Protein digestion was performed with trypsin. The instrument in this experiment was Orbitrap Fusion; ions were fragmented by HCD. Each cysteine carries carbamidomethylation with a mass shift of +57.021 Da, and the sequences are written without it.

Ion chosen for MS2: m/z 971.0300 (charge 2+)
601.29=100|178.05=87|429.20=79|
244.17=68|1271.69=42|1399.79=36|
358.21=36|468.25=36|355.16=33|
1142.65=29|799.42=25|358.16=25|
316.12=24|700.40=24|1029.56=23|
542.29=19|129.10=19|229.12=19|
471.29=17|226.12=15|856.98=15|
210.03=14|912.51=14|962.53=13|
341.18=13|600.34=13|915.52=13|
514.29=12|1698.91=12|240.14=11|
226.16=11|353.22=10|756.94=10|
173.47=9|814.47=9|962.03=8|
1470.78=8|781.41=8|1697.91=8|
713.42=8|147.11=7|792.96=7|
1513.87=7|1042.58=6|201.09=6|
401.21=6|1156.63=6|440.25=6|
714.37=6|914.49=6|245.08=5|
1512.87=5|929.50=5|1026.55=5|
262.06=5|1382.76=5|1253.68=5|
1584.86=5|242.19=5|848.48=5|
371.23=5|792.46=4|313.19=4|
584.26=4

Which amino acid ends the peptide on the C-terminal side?
K = lysine.

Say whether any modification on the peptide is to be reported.
None.

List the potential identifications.
1) IDEAIKELNTTLEINPK - 99%

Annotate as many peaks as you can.
129.10: y1-H2O
147.11: y1
201.09: int EA
226.16: y2-H2O
229.12: b2
242.19: int IK
244.17: y2
245.08: int DE
316.12: int DEA
341.18: y3-NH3
353.22: int IKE-H2O
358.16: b3
358.21: y3
371.23: int IKE
401.21: a4
429.20: b4
471.29: y4
514.29: a5
542.29: b5
600.34: y5
700.40: y12^2+
713.42: y6
756.94: y13^2+
781.41: b7-H2O
792.46: y14^2+
792.96: y14^2+ iso1
799.42: b7
814.47: y7
856.98: y15^2+
912.51: b8
914.49: y16^2+
915.52: y8
962.03: prec-H2O^2+
962.53: prec-NH3^2+
1026.55: b9
1029.56: y9
1142.65: y10
1253.68: y11-H2O
1271.69: y11
1382.76: y12-NH3
1399.79: y12
1470.78: b13
1512.87: y13
1513.87: y13 iso1
1697.91: b15
1698.91: b15 iso1

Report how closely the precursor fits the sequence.
Theoretical m/z 971.0306; mass error -0.6 ppm.